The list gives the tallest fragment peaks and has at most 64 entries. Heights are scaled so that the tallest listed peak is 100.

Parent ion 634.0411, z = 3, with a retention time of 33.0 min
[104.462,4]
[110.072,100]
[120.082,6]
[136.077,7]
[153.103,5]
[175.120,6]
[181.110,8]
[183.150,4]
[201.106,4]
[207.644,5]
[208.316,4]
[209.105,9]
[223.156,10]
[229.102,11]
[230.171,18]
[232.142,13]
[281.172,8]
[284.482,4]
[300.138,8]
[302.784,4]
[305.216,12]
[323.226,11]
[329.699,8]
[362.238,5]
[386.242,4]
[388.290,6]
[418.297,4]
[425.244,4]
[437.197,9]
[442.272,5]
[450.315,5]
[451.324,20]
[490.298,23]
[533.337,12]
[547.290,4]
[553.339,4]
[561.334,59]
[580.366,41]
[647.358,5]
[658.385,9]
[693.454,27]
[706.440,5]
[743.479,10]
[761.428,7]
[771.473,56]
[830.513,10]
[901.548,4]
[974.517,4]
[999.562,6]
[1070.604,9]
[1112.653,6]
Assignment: [TMTpro]-GQAPLPMAHIEK[TMTpro], probability 99%
Share of listed intensity explained: 74%; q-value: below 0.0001; Protein: Coiled-coil and C2 domain-containing protein 1B (Cc2d1b, Q8BRN9); Position in protein: 69-80; Observed mass: 1899.101 Da; Order taken from the database: P6-M7
Fragment ions:
imm(H)	110.072
b_3	561.334
b_5	771.473
y_2	580.366
y_3	693.454
b_2	490.298
y_1	451.324
a_3	533.337
cleaved tag	305.216
int. PM	229.102
y_4	830.513
a_5	743.479
int. PMAH	437.197
int. AH	209.105
b_8	1070.604
b_4	658.385
int. PMA	300.138
int. AH-CO	181.110
y_11-NH3^2	761.428
b_7	999.562
y_5-H2O^2	442.272
b_1	362.238
y_5	901.548
int. PM-CO	201.106

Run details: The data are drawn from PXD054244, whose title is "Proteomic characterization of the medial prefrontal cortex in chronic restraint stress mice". Sample organism: Mus musculus. Recorded for this sample: material: medial prefrontal cortex. Protein cleavage by trypsin. Mass spectrometer: Orbitrap Fusion Lumos.